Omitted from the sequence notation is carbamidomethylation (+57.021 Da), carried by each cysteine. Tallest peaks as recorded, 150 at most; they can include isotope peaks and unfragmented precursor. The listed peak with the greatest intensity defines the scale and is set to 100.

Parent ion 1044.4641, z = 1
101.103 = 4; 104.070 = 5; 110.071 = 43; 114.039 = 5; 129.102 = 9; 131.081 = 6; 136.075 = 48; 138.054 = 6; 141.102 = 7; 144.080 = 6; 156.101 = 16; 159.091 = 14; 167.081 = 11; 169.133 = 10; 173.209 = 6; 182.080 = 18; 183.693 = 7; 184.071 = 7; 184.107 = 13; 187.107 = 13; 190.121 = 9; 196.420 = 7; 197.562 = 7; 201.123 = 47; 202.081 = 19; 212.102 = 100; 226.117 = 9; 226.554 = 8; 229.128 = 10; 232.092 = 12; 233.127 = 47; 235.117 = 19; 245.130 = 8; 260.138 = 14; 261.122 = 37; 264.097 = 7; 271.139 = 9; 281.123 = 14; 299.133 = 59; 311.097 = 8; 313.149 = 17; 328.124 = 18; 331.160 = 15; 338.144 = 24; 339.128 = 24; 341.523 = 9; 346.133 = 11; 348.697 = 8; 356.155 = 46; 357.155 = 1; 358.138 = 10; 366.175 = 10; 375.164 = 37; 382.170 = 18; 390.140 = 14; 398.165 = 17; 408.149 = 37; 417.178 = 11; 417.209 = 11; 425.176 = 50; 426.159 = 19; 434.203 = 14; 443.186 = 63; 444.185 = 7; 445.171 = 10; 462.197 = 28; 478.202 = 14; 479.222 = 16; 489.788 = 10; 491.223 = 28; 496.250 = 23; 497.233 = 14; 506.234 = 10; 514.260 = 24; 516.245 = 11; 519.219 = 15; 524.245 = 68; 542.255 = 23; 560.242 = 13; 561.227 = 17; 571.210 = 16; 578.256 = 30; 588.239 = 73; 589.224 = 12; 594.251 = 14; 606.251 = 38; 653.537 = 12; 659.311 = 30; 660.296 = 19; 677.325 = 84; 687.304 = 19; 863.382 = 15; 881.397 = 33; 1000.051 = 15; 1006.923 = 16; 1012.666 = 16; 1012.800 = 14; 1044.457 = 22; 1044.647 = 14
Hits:
1. YPNSGSVSAY - 0.99
Calculated mass: 1043.4560 Da
Intensity explained: 38%
Cleavages seen: 7 of 9
Annotation: y1+ at 182.08 | y9+ at 881.40 | b2+ at 261.12 | b3+ at 375.16 | b4+ at 462.20 | b5+ at 519.22 | b6+ at 606.25 | b9+ at 863.38 | b6-H2O+ at 588.24 | b6-NH3+ at 589.22 | b7-H2O+ at 687.30 | a2+ at 233.13 | a4+ at 434.20 | a5+ at 491.22 | a6+ at 578.26 | precursor+ at 1044.46 | internal-SGS at 232.09 | internal-PNS-H2O at 281.12 | internal-PNS at 299.13 | internal-SGSV at 331.16 | internal-NSGS at 346.13 | internal-PNSG at 356.16 | internal-PNSGS at 443.19 | internal-PNSGSV at 542.26 | imm Y at 136.08 | internal-PNSG iso1 at 357.16

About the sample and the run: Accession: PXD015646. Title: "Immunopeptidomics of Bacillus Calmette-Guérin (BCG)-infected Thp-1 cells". Experimental condition: organism: Homo sapiens infected with Mycobacterium bovis BCG; strain: THP-1; material: macrophage-like cells (PMA-differentiated); treatment: infection with BCG-GFP; extract: HLA class I-bound peptides (W6/32 immunoprecipitation); fraction: pooled odd HPLC fractions. Digestion enzyme: none used. Mass spectrometer used: Orbitrap Fusion Lumos.